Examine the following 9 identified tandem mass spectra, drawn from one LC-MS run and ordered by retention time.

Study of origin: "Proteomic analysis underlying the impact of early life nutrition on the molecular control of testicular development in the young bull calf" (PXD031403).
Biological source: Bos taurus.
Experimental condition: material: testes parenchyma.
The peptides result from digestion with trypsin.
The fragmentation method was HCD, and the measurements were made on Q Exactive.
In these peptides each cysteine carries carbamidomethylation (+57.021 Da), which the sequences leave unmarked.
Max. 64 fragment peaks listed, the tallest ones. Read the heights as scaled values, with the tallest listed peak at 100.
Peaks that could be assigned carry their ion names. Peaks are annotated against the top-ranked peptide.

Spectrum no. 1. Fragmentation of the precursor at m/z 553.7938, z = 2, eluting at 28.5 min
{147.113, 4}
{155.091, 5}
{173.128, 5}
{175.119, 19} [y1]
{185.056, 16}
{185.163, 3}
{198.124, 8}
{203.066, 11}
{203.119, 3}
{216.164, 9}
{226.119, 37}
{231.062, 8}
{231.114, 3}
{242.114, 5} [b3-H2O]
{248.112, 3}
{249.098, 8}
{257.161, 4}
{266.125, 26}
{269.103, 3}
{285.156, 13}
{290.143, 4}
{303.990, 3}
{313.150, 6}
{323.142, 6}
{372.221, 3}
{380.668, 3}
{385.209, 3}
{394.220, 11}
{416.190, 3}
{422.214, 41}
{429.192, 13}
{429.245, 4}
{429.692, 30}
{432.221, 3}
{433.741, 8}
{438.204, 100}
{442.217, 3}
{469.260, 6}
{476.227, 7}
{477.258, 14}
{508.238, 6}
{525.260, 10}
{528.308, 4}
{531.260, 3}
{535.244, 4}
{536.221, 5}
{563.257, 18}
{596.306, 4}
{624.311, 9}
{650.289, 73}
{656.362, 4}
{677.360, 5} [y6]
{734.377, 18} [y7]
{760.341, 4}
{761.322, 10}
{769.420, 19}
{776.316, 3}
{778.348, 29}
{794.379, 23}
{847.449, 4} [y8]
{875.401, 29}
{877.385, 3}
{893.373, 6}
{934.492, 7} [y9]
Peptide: ATSLGSSQLSR, strong, 90%

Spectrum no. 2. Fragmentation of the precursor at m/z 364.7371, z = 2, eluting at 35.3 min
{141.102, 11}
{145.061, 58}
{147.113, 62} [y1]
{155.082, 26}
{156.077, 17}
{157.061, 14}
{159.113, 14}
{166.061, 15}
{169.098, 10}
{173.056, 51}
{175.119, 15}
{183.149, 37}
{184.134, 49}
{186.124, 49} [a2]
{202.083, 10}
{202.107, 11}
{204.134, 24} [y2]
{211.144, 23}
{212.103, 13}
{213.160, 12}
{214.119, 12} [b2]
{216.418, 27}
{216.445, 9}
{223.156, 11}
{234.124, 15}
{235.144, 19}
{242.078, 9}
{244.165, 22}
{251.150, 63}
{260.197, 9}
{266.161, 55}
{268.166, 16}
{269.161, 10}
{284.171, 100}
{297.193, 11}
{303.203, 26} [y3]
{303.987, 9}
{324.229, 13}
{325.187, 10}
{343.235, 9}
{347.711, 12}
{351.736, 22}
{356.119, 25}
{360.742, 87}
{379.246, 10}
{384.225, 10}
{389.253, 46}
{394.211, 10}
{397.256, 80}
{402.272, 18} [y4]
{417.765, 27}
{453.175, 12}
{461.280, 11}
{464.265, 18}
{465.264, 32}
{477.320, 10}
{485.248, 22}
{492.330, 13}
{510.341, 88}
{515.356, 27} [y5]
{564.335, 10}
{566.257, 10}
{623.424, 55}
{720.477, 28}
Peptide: NVLVVGK, strong, 90%
Likely also present: GDSGGPLIIHK/3 at m/z 365.20, with b2 173.06, y2 284.17, y3 397.26, y4 510.34, y5 623.42, y6 720.48

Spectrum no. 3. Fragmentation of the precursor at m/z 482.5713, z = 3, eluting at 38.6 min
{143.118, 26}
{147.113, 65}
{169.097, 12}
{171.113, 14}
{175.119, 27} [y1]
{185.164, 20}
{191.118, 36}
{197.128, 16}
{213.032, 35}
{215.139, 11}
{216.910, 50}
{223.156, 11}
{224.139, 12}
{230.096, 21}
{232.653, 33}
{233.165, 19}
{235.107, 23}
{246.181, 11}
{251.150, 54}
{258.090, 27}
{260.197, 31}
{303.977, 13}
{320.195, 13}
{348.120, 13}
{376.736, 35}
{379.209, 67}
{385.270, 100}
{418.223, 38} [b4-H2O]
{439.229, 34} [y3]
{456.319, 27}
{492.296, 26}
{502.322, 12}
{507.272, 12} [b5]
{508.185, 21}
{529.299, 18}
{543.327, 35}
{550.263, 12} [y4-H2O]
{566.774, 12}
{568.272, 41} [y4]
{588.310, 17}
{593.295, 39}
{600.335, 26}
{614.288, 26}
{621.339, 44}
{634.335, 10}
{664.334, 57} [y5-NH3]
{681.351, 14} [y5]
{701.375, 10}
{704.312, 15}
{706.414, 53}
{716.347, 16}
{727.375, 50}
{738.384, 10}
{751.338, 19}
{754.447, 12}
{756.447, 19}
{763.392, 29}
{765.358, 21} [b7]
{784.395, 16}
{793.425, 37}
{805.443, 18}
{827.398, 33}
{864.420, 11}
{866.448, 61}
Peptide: INHAAEELETYR, strong, 90%
Likely also present: IHQIEYAM(ox)EAVK/3 at m/z 483.25, with y1 147.11, y2 246.18, b2 251.15, b3 379.21, b4 492.30, y5 593.30, b5 621.34, b6 784.40, y7 827.40

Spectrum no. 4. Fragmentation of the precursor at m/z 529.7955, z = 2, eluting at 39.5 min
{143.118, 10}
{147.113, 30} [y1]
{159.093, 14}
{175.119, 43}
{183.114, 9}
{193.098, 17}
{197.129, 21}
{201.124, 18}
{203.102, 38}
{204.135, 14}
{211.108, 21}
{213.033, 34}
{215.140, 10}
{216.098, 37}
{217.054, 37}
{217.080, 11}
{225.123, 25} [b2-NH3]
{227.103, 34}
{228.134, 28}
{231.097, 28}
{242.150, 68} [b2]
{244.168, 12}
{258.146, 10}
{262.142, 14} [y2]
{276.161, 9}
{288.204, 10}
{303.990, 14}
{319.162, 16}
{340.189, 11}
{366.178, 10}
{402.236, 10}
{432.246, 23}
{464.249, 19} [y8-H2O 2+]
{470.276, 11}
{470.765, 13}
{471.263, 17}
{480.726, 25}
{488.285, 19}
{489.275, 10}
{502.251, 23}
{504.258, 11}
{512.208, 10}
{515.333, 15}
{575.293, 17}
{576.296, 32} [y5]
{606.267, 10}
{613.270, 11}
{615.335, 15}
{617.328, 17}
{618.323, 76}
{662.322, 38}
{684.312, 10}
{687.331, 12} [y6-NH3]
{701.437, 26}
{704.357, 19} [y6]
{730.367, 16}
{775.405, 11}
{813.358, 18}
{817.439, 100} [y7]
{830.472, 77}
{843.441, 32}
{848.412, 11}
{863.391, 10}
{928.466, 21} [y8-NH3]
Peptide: LQLQSNLDK, very strong, 99%
Likely also present: HQAFEAELSANQSR/3 at m/z 529.92, with y1 175.12, y5 575.29, b5 613.27, y6 662.32, b6 684.31, y7 775.41

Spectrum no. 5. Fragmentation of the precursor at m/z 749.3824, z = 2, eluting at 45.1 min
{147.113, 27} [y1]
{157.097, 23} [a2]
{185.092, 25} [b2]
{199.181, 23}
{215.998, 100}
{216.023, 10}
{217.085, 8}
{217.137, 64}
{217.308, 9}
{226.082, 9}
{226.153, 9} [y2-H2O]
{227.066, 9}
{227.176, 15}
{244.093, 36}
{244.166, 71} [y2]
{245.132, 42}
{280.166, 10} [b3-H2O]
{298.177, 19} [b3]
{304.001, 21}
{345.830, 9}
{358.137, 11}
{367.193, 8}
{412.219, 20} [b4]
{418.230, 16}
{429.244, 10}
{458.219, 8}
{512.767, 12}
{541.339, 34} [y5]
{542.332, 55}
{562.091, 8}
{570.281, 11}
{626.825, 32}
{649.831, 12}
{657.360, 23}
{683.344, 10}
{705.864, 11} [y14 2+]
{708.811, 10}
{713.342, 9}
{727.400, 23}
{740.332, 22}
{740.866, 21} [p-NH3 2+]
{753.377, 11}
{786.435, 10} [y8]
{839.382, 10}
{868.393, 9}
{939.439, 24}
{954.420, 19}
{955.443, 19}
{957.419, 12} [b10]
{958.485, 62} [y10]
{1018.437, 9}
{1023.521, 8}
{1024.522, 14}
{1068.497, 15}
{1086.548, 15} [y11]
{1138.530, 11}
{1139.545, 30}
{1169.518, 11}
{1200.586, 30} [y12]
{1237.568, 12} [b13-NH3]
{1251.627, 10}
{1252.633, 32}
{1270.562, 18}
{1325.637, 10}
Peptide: SPLNQGDSSAPSLPK, very strong, 99%

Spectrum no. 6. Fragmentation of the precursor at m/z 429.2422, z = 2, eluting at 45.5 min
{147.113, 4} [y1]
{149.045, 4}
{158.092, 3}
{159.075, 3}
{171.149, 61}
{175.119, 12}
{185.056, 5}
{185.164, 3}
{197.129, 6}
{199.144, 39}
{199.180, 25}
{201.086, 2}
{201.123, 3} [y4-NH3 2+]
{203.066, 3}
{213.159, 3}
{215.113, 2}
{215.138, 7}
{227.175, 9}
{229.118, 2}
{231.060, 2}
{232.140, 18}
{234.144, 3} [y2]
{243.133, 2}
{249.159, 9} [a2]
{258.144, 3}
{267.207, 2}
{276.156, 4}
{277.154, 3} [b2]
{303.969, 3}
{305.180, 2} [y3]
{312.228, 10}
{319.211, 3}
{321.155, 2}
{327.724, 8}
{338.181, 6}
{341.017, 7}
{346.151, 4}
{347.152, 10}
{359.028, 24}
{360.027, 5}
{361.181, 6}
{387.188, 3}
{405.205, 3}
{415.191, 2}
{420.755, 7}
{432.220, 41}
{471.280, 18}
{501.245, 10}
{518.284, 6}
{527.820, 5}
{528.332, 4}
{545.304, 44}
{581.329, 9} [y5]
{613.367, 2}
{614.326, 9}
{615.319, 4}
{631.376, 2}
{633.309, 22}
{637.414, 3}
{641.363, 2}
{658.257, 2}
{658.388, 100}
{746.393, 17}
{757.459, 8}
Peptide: YLYLASK, strong, 90%
Likely also present: VVLLAEGR/2 at m/z 428.77, with y1 175.12, b2 199.14, y2 232.14, b3 312.23, y3 361.18, y4 432.22, y5 545.30, y6 658.39, y7 757.46

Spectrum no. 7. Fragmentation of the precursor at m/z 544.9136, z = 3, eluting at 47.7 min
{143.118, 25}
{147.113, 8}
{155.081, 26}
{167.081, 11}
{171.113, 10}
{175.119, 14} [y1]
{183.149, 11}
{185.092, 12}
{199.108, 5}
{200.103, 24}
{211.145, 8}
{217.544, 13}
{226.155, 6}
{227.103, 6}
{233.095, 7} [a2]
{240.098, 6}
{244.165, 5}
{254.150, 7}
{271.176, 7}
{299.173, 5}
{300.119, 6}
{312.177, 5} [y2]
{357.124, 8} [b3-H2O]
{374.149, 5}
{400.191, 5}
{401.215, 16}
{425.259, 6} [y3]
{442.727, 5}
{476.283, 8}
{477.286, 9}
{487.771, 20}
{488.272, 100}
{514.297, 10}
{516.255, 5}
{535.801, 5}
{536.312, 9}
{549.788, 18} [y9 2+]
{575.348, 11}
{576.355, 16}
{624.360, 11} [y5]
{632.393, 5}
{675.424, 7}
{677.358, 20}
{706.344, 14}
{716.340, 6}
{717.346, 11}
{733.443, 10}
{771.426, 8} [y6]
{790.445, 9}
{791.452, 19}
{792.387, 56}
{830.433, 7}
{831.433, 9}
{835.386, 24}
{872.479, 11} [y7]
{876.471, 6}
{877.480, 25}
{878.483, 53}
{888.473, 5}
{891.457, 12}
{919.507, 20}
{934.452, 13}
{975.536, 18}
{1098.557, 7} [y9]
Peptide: EMNCPETFAQIHR, strong, 90%
Likely also present: GAAVDYLPER/2 at m/z 545.78, with b3 200.10, b4 299.17, y3 401.22, y4 514.30, y5 677.36, y6 792.39, y7 891.46

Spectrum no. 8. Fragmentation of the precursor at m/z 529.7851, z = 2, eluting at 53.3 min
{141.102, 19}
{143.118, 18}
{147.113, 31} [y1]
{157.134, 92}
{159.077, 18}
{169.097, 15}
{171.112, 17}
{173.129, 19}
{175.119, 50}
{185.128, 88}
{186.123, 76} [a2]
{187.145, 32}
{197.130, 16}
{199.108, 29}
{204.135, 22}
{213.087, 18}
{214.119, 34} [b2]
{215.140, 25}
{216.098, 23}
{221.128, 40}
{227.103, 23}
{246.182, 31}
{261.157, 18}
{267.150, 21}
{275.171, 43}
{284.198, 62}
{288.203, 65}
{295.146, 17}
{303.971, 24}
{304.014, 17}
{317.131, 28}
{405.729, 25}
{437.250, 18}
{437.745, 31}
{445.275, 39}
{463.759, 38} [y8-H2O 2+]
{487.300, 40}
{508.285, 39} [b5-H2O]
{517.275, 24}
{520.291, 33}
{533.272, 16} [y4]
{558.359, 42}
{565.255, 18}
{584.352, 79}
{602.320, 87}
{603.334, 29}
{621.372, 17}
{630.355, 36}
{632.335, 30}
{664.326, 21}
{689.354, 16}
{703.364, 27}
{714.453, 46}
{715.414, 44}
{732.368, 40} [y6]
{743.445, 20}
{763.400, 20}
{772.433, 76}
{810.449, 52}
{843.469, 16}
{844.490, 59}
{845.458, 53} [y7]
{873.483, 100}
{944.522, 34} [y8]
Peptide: NVIAQWEAK, strong, 85% / TFPEPAQLR, very weak, 10%
Likely also present: LATGLDVNVR/2 at m/z 529.30, with y1 175.12, b2 185.13, y4 487.30, y6 715.41, y7 772.43, y8 873.48

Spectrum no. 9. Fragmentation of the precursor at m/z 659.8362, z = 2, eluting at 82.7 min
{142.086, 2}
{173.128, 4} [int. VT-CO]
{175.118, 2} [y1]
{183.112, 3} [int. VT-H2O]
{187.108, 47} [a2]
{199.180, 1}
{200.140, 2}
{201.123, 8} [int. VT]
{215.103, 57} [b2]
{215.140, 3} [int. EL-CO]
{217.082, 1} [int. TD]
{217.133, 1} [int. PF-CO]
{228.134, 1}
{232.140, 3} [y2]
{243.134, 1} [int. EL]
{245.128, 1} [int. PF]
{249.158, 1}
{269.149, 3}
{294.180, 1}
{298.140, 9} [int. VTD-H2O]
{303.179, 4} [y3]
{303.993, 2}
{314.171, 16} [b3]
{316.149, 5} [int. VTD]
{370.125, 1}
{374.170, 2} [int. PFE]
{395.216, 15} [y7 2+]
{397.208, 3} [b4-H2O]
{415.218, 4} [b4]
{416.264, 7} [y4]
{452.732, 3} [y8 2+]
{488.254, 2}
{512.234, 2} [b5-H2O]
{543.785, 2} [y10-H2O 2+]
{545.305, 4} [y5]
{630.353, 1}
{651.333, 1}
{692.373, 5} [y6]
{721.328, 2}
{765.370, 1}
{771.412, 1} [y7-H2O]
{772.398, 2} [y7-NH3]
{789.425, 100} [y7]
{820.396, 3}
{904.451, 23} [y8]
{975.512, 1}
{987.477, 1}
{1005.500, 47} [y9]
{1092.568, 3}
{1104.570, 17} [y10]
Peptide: DVVTDPFELAGR, very strong, 99%